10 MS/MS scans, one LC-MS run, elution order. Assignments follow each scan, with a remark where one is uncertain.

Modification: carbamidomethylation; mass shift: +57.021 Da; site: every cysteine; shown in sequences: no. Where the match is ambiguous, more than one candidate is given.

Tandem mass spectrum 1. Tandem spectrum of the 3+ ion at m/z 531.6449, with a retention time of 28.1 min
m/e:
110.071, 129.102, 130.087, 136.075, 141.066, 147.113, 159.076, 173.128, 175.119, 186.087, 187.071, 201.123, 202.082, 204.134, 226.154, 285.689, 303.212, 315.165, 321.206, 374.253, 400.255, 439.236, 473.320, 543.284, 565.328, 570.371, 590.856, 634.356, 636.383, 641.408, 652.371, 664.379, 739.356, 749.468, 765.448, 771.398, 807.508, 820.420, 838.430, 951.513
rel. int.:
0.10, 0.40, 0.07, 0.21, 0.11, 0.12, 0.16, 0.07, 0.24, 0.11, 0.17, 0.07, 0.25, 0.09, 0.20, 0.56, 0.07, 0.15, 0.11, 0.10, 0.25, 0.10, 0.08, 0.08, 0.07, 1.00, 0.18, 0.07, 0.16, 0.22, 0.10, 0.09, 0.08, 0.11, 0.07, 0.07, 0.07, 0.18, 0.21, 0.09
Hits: {"GEPKPELSLAPVAKR as its M+1 isotope": "confident, 99%"}
Modifications: none
Intensity explained: 56%
Bonds covered: 9 of 14
Peak identities:
| m/z | ion |
|---|---|
| 570.371 | y5 |
| 285.689 | y5++ |
| 175.119 | y1 |
| 641.408 | y6 |
| 838.430 | b8 |
| 226.154 | internal PK |
| 590.856 | y11++ |
| 820.420 | b8-H2O |
| 187.071 | b2 |
| 159.076 | a2 |
| 321.206 | y6++ |
| 374.253 | y3 |
| 951.513 | b9 |
| 473.320 | y4 |
| 201.123 | internal LS |
| 173.128 | internal LS-CO |
| 303.212 | y2 |

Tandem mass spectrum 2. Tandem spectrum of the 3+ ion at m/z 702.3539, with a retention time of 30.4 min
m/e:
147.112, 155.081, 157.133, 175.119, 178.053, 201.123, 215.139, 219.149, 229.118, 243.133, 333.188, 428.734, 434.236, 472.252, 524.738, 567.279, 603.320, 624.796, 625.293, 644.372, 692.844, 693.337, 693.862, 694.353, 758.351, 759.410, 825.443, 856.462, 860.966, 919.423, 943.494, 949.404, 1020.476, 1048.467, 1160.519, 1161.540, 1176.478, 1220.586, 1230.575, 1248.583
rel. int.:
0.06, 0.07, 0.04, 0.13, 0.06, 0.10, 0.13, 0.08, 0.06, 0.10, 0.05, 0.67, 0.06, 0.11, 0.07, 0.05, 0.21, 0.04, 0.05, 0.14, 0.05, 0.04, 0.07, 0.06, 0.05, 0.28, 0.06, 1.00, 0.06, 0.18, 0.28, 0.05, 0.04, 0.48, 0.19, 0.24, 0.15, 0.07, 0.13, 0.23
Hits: {"VFTRENGDELSPGVNQSVR as its M+1 isotope": "probable, 90%"}
Modifications: none
Intensity explained: 74%
Bonds covered: 7 of 18
Peak identities:
| m/z | ion |
|---|---|
| 856.462 | y8 |
| 428.734 | y8++ |
| 1048.467 | b9 |
| 759.410 | y7 |
| 943.494 | y9 |
| 1248.583 | b11 |
| 603.320 | y5 |
| 919.423 | b8 |
| 1230.575 | b11-H2O |
| 175.119 | y1 |
| 215.139 | internal EL-CO |
| 472.252 | y9++ |
| 243.133 | internal EL |
| 201.123 | internal LS |
| 219.149 | a2 |
| 524.738 | b9++ |
| 1220.586 | a11 |
| 155.081 | internal PG |
| 625.293 | b11++ iso1 |
| 624.796 | b11++ |
| 1020.476 | a9 |

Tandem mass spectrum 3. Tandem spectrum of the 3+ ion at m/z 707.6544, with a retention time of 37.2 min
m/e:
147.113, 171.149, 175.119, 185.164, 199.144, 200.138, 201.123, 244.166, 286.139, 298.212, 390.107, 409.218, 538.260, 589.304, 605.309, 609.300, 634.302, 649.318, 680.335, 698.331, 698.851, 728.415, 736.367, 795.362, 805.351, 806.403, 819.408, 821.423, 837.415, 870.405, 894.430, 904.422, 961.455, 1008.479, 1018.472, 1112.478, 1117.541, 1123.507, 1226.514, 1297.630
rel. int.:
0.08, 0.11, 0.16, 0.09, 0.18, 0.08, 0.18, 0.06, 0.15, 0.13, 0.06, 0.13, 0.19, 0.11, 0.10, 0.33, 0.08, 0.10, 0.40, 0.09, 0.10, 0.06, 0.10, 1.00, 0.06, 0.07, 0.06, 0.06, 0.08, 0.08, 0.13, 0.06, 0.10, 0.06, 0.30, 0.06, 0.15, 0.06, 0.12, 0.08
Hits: {"AKEM(+15.99)IFTCDNVDAAEAYR as its M+1 isotope": "confident, 99%"}
Modifications: oxidation on M4
Intensity explained: 59%
Bonds covered: 13 of 17
Peak identities:
| m/z | ion |
|---|---|
| 795.362 | y7 |
| 680.335 | y6 |
| 609.300 | y5 |
| 538.260 | y4 |
| 175.119 | y1 |
| 286.139 | internal VDA |
| 409.218 | y3 |
| 894.430 | y8 |
| 1226.514 | b10 |
| 589.304 | b5 |
| 736.367 | b6 |
| 837.415 | b7 |
| 200.138 | b2 |
| 390.107 | internal CDN |
| 1123.507 | y10 |
| 1112.478 | b9 |
| 819.408 | b7-H2O |
| 1008.479 | y9 |

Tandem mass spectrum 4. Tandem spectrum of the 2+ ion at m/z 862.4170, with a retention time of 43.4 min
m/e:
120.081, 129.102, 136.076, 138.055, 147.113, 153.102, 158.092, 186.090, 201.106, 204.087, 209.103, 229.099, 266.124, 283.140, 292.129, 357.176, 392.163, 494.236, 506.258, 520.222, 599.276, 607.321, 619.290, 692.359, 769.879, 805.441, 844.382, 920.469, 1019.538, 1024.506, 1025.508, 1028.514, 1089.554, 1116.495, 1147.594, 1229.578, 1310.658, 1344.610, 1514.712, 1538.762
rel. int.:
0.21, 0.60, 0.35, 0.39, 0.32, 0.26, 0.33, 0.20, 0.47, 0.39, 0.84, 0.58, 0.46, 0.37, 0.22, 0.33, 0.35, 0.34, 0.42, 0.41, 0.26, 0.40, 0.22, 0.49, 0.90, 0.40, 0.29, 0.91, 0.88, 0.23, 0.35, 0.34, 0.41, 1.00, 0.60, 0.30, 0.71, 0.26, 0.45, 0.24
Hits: {"AHGIDLPFGTDSSYSR as its M+1 isotope": "probable, 90%"}
Modifications: none
Intensity explained: 30%
Bonds covered: 6 of 15
Peak identities:
| m/z | ion |
|---|---|
| 1116.495 | y10 |
| 209.103 | b2 |
| 266.124 | b3 |
| 1514.712 | y14 |
| 607.321 | b6 |
| 136.076 | immonium Y |
| 494.236 | b5 |
| 158.092 | y1-NH3 |
| 1229.578 | y11 |
| 599.276 | y5 |
| 1344.610 | y12 |
| 120.081 | immonium F |

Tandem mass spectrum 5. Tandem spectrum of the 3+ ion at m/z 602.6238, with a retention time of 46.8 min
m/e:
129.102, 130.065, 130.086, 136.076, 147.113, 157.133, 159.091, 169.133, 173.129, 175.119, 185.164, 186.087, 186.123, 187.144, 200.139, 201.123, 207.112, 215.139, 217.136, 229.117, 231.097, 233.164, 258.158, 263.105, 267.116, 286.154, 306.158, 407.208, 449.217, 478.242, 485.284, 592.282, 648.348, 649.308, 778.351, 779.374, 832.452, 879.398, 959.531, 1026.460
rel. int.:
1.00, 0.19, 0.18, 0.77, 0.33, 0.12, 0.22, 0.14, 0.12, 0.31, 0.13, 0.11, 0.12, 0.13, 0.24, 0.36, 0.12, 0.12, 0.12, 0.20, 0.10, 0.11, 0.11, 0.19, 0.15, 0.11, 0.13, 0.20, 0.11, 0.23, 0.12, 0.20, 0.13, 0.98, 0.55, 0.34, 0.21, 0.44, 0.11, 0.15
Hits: {"AKWVYMFTEGNATMR as its M+1 isotope": "confident, 99%"}
Modifications: none
Intensity explained: 54%
Bonds covered: 12 of 14
Peak identities:
| m/z | ion |
|---|---|
| 649.308 | y6 |
| 136.076 | immonium Y |
| 778.351 | y7 |
| 879.398 | y8 |
| 175.119 | y1 |
| 200.139 | b2 |
| 478.242 | y4 |
| 159.091 | immonium W |
| 407.208 | y3 |
| 592.282 | y5 |
| 1026.460 | y9 |
| 648.348 | b5 |
| 306.158 | y2 |
| 485.284 | b4 |
| 286.154 | internal WV |
| 258.158 | internal WV-CO |
| 186.087 | internal NA |
| 449.217 | internal WVY |
| 231.097 | internal TE |

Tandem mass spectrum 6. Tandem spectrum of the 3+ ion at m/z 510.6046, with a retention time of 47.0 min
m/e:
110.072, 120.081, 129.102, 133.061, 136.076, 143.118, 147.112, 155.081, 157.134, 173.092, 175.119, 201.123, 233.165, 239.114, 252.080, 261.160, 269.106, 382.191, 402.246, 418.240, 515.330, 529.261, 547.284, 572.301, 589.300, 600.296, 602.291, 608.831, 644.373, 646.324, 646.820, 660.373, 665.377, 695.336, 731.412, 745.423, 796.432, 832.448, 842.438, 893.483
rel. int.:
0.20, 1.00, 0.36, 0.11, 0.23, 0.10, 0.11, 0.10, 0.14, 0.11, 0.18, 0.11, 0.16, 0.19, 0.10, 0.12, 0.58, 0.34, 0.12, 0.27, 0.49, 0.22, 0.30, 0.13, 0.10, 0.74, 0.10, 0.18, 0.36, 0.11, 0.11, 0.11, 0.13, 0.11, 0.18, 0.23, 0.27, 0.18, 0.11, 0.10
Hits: {"MHLFAPSTELRLN as its M+1 isotope": "confident, 99%"}
Modifications: none
Intensity explained: 56%
Bonds covered: 10 of 12
Peak identities:
| m/z | ion |
|---|---|
| 120.081 | immonium F |
| 600.296 | b5 |
| 269.106 | b2 |
| 515.330 | y4 |
| 644.373 | y5 |
| 382.191 | b3 |
| 745.423 | y6 |
| 529.261 | b4 |
| 110.072 | immonium H |
| 832.448 | y7 |
| 233.165 | internal LF-CO |
| 572.301 | a5 |
| 261.160 | internal LF |
| 402.246 | y3 |
| 133.061 | y1 |

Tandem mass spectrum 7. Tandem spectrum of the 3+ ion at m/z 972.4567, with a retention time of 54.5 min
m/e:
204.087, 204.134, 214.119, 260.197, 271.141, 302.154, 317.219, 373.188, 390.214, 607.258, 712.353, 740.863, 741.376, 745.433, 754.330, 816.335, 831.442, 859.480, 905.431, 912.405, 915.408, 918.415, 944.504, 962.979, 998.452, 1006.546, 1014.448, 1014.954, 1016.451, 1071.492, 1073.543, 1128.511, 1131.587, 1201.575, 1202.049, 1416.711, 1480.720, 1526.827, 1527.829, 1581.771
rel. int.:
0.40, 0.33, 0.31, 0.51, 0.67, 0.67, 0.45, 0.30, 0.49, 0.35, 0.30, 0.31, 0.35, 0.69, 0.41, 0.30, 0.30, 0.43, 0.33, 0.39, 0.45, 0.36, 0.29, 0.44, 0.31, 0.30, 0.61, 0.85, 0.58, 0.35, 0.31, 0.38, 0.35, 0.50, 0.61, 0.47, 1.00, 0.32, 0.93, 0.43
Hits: {"EAPTIFN(+0.98)IGSTSDCAEYDKYIYDLK as its M+1 isotope": "possible, 45%", "EAPTIFNIGSTSDCAEYDKYIYDLK as its M+2 isotope": "unlikely, 10%"}
Peak identities for the first candidate:
| m/z | ion |
|---|---|
| 1014.954 | y17++ iso1 |
| 1202.049 | y20++ |
| 1014.448 | y17++ |
| 260.197 | y2 |
| 1201.575 | b12-H2O |
| 1128.511 | y19++ |

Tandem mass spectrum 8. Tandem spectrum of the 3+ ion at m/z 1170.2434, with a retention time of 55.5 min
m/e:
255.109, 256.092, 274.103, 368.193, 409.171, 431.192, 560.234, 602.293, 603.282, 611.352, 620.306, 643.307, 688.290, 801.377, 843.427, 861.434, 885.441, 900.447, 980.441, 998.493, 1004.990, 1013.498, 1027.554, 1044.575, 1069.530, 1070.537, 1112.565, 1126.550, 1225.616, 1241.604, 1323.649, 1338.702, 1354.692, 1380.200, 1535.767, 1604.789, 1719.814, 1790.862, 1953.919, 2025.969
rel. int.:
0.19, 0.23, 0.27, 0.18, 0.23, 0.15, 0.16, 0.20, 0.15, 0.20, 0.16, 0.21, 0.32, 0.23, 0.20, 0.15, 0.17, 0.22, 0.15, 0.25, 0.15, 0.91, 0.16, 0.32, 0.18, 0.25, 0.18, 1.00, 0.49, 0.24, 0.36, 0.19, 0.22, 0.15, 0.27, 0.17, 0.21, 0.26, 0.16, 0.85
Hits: {"GTDYPLTLGSN(+0.98)TFIPGFEEQLVGANTGDHVEVK as its M+2 isotope": "probable, 90%"}
Modifications: deamidation on N11
Intensity explained: 63%
Bonds covered: 10 of 32
Peak identities:
| m/z | ion |
|---|---|
| 1126.550 | y11 |
| 1013.498 | y19++ |
| 2025.969 | y19 |
| 1225.616 | y12 |
| 1323.649 | y25++ |
| 688.290 | internal PGFEEQ |
| 274.103 | b3 |
| 1535.767 | y29++ |
| 998.493 | y9 |
| 1070.537 | y10 iso1 |
| 256.092 | b3-H2O |
| 900.447 | b9-H2O |
| 843.427 | b8-H2O |
| 611.352 | y5 |
| 1338.702 | y13 |
| 1069.530 | y10 |
| 560.234 | internal PGFEE |
| 431.192 | internal PGFE |
| 861.434 | b8 |
| 1004.990 | y19-NH3++ |

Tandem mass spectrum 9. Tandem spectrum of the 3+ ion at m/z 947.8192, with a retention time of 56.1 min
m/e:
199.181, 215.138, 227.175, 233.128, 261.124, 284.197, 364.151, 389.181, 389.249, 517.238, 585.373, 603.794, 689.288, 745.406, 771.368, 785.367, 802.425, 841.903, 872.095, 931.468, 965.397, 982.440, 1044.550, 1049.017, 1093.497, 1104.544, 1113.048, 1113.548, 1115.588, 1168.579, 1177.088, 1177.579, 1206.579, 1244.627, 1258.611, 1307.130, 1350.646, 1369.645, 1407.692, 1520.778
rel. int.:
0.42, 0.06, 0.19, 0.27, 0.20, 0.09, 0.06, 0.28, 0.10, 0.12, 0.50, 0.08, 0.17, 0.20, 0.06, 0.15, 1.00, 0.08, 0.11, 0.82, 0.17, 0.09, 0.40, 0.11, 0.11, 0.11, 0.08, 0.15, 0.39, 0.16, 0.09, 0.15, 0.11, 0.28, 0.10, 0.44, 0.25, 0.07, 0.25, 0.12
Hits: {"ILPYQQGDFEKLYEALEGCPVTIR as its M+2 isotope": "confident, 99%"}
Modifications: only the fixed ones
Intensity explained: 81%
Bonds covered: 15 of 23
Peak identities:
| m/z | ion |
|---|---|
| 802.425 | y7 |
| 931.468 | y8 |
| 585.373 | y5 |
| 1307.130 | y22++ |
| 199.181 | a2 |
| 1044.550 | y9 |
| 1115.588 | y10 |
| 1244.627 | y11 |
| 389.181 | internal PYQ |
| 233.128 | internal PY-CO |
| 1407.692 | y12 |
| 261.124 | internal PY |
| 745.406 | y6 |
| 227.175 | b2 |
| 689.288 | internal PYQQGD |
| 1113.548 | y19++ iso1 |
| 1520.778 | y13 |
| 517.238 | internal PYQQ |
| 1049.017 | y18++ |
| 1104.544 | y19-NH3++ |
| 389.249 | y3 |
| 1258.611 | y21++ |
| 1177.088 | y20++ |
| 1113.048 | y19++ |
| 364.151 | internal YEA |
| 215.138 | internal TI |

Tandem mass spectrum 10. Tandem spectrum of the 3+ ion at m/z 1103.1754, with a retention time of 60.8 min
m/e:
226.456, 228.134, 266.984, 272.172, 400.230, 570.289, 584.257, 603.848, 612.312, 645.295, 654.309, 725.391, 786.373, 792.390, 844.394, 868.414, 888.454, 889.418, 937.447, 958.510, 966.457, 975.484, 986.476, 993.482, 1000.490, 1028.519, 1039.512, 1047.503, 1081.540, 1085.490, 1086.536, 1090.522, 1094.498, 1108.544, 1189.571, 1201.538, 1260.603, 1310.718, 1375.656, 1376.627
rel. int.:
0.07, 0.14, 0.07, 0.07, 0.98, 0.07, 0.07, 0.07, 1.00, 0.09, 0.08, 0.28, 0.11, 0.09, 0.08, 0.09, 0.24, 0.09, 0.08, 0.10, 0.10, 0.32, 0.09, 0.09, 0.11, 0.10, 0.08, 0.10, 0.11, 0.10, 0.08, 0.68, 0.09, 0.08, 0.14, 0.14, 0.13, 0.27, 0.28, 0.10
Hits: {"ALEDPSSEWGDKIMELMDAVDSYIPDPQR": "probable, 85%"}
Modifications: none
Intensity explained: 59%
Bonds covered: 9 of 28
Peak identities:
| m/z | ion |
|---|---|
| 612.312 | y5 |
| 400.230 | y3 |
| 1090.522 | y9 |
| 975.484 | y8 |
| 1375.656 | y12 |
| 725.391 | y6 |
| 888.454 | y7 |
| 1201.538 | b22-H2O++ |
| 1189.571 | y10 |
| 1260.603 | y11 |

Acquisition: enzyme=trypsin.